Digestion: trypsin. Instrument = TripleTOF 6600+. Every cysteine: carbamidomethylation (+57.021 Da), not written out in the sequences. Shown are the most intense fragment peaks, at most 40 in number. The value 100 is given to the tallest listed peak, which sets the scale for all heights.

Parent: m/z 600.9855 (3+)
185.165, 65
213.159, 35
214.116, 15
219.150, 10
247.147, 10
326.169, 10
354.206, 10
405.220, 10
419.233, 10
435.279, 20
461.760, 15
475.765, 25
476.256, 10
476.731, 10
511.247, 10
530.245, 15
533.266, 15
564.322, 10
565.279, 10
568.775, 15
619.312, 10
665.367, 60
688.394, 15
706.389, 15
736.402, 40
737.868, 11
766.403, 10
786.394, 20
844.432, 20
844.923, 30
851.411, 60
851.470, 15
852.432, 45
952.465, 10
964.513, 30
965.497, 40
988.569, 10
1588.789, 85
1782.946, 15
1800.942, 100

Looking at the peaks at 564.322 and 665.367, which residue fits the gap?
Subtraction gives 101.045, which matches the residue mass of threonine (T) (101.048).

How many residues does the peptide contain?
15 residues.

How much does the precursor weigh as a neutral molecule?
1799.935 Da, where the mass equals 3 times (m/z − 1.00728).

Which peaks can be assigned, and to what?
y3 +IFR 435.279
y4 +E 564.322
y5 +T 665.367
y6 +A 736.402
y7 +D 851.411
y8 +L 964.513
y12(2+) 737.868
y13 +N 1588.789
y14(2+) +V 844.432
b2 +IV 213.159
b6 706.389
b8(2+) +ML 475.765
b11(2+) +DAT 619.312
y13-NH3(2+) 786.394
b4-H2O(2+) 219.150
b6-H2O 688.394
a2 185.165
precursor 1800.942
int KNHM 511.247

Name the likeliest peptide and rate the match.
IVNKNHMLDATEIFR
Reliability: high

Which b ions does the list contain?
b2, b6, b8 and b11.

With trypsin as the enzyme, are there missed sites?
After K4; 1 in total.